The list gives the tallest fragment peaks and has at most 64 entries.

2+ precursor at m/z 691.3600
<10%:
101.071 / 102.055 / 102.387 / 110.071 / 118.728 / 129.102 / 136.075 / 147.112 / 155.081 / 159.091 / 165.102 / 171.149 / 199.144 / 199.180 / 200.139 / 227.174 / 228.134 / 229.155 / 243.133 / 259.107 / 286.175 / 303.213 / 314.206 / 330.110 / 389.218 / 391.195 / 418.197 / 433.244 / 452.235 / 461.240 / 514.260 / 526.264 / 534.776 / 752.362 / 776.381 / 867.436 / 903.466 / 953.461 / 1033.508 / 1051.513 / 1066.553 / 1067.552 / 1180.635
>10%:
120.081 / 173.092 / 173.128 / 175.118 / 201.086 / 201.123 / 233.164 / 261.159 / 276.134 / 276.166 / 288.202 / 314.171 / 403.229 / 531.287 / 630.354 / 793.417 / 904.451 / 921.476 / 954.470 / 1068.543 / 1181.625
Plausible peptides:
- AELFQYVQDLR, secure
Mods: none
Chemical formula: C63H96N16O19
Precursor error: +1.2 ppm
Observed mass: 1380.705 Da
Ions assigned: immonium Q = 101.071; immonium E = 102.055; immonium F = 120.081; immonium Y = 136.075; a2 = 173.092; y1 = 175.118; VQ-CO internal = 200.139; b2 = 201.086; VQ internal = 228.134; LF-CO internal = 233.164; EL internal = 243.133; LF internal = 261.159; FQ internal = 276.134; a3 = 286.175; y2 = 288.202; b3 = 314.171; LFQ internal = 389.218; QYV internal = 391.195; y3 = 403.229; a4 = 433.244; y7-H2O++ = 452.235; b4 = 461.240; y4-NH3 = 514.260; y8-NH3++ = 526.264; y4 = 531.287; y8++ = 534.776; y5 = 630.354; b6 = 752.362; y6 = 793.417; y7-H2O = 903.466; y7-NH3 = 904.451; y7 = 921.476; y8-NH3 = 1051.513; y8 = 1068.543; y9 = 1181.625

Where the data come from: The biological source of the sample is Marchantia polymorpha. Recorded for this sample: run type: fraction series; material: thallus with rhizoids; pooled conditions: Tak-1, Tak-2, Mpfer-1, Mpmri-1; extract: strong cation exchange fractionation; fraction: SCX fraction 8. Digestion protease: trypsin. Measured on Q Exactive Plus (HCD).